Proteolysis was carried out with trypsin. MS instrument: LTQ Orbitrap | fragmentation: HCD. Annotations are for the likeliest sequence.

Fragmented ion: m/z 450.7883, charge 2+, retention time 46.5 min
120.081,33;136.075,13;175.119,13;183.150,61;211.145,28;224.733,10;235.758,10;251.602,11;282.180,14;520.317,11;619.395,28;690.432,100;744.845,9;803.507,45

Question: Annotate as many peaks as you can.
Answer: 175.119 [y1 +R], 619.395 [y5], 690.432 [y6 +A], 803.507 [y7 +L], 211.145 [b2 +PL], 282.180 [b3 +A], 183.150 [a2], 120.081 [Imm-F]

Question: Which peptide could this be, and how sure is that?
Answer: PLAVVVFR
Certainty: confident

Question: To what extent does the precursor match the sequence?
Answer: Theoretical m/z = 450.7869, thus error = +3.1 ppm.